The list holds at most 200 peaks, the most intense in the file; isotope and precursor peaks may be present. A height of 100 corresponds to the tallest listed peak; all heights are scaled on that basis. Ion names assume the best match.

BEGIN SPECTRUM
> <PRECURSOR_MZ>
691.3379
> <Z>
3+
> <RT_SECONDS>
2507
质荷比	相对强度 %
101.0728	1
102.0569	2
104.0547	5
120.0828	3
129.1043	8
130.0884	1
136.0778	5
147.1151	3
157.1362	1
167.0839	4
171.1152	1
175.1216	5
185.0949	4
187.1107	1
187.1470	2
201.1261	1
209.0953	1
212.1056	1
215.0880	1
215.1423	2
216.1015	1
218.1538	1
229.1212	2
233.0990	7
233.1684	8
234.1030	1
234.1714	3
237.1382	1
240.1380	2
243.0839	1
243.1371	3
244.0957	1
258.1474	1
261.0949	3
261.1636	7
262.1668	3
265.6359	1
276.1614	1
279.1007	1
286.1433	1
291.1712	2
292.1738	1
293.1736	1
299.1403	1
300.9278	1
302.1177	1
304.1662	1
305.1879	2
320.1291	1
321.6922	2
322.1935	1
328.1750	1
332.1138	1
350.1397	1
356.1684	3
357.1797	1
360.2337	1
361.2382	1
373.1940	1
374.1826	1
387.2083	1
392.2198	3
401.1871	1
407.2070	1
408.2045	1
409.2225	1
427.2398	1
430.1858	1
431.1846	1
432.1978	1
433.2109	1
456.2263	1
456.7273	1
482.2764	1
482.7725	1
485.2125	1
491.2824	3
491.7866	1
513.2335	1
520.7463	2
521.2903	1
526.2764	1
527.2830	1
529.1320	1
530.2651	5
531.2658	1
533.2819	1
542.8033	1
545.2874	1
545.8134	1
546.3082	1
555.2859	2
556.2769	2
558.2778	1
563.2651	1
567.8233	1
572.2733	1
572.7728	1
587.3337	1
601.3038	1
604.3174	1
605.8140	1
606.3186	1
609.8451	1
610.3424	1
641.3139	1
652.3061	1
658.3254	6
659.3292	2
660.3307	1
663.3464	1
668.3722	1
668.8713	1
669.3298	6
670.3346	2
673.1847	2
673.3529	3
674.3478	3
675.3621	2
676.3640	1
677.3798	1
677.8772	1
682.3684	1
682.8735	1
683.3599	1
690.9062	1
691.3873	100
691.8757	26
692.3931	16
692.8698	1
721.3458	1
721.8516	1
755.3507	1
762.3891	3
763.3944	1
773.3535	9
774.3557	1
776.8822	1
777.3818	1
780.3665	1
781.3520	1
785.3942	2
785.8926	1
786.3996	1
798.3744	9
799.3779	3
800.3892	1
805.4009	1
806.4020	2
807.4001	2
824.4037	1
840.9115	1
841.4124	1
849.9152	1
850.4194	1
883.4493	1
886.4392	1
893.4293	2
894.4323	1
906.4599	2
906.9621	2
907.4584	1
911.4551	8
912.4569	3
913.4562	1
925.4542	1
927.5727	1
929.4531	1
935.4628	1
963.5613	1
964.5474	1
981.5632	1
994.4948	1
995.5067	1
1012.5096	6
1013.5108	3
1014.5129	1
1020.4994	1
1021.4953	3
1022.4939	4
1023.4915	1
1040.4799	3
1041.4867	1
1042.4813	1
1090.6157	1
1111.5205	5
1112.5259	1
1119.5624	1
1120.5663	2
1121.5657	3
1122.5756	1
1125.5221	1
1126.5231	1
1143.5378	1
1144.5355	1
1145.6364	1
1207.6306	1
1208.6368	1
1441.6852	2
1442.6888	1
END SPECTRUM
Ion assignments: 147.1151 y1+; 218.1538 y2+; 305.1879 y3+; 392.2198 y4+; 555.2859 y5+; 669.3298 y6+; 798.3744 y7+; 911.4551 y8+; 1012.5096 y9+; 1441.6852 y13+; 721.3458 y13++; 785.3942 y14++; 849.9152 y15++; 906.4599 y16++; 261.0949 b2+; 374.1826 b3+; 929.4531 b8+; 129.1043 y1-H2O+; 130.0884 y1-NH3+; 201.1261 y2-NH3+; 652.3061 y6-NH3+; 780.3665 y7-H2O+; 781.3520 y7-NH3+; 994.4948 y9-H2O+; 776.8822 y14-NH3++; 243.0839 b2-H2O+; 356.1684 b3-H2O+; 485.2125 b4-H2O+; 824.4037 b7-H2O+; 1042.4813 b9-H2O+; 102.0569 a1+; 233.0990 a2+; 299.1403 internal-PNS; 357.1797 internal-LEN; 427.2398 internal-KPNS; 104.0547 immonium M; 136.0778 immonium Y; 234.1030 a2+ M+1; 670.3346 y6+ M+1; 721.8516 y13++ M+1; 777.3818 y14-NH3++ M+1; 785.8926 y14++ M+1; 786.3996 y14++ M+2; 799.3779 y7+ M+1; 850.4194 y15++ M+1; 906.9621 y16++ M+1; 907.4584 y16++ M+2; 912.4569 y8+ M+1; 913.4562 y8+ M+2; 995.5067 y9-H2O+ M+1; 1013.5108 y9+ M+1; 1014.5129 y9+ M+2; 1442.6888 y13+ M+1
Suggested sequence: EMLEKPNSMTLENYSSAK
ID confidence: very strong
Formula: C87H142N22O32S2; Mass error: +15.3 ppm; Share of listed intensity explained: 25%; Bonds covered: 14 of 17; Order not fixed by the main ion series: E1-M2, P6-S8
Another precursor seems to contribute: FIVSQMGGGQVEK [z=2] - 261.1636 b2+; 276.1614 y2+; 360.2337 b3+; 763.3944 b7+; 805.4009 y8+; 1020.4994 y10+; 1119.5624 y11+

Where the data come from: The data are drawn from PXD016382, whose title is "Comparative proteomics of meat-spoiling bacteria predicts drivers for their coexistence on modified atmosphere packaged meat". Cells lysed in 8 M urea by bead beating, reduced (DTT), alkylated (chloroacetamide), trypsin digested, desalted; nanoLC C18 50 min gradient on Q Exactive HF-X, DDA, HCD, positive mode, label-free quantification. Experimental condition: material: bacterial cells; medium: meat simulation medium; time: exponential growth phase. Proteolysis was carried out with trypsin. Peptides were fragmented with HCD and the spectra were recorded on Q Exactive HF-X.